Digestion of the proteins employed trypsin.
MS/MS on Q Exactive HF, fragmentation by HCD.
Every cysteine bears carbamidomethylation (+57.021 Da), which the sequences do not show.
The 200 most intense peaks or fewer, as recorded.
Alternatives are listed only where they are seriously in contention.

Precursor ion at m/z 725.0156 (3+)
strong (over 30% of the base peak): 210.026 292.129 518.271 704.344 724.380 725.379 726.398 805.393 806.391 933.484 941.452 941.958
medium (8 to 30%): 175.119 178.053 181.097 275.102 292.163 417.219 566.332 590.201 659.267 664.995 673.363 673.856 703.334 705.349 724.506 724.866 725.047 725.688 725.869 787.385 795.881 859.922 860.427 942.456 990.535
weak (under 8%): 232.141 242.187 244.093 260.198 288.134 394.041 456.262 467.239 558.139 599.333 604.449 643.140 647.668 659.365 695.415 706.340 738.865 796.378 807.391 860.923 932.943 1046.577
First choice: YQYKDENGELKTWTGQGR
Estimated confidence: 0.99
Other contenders: -
PTMs: none
Molecular formula: C95H141N27O32
Calculated mass: 2172.0236 Da
Precursor error: +0.6 ppm
Matched intensity: 54%
Backbone bonds with an ion: 12 of 17
Fragment assignments:
- 175.12: y(1)
- 232.14: y(2)
- 242.19: internal-LK
- 244.09: internal-EN
- 275.10: b(2)-NH3
- 288.13: internal-TW
- 292.13: b(2)
- 417.22: y(4)
- 467.24: y(8)(2+)
- 518.27: y(5)
- 673.86: y(12)(2+)
- 704.34: y(6)
- 705.35: y(6) isotope
- 787.39: y(7)-H2O
- 795.88: y(14)(2+)
- 796.38: y(14)(2+) isotope
- 805.39: y(7)
- 806.39: y(7) isotope
- 807.39: y(7) 2nd isotope
- 859.92: y(15)(2+)
- 860.43: y(15)(2+) isotope
- 860.92: y(15)(2+) 2nd isotope
- 932.94: y(16)-NH3(2+)
- 933.48: y(8)
- 941.45: y(16)(2+)
- 941.96: y(16)(2+) isotope
- 942.46: y(16)(2+) 2nd isotope
- 1046.58: y(9)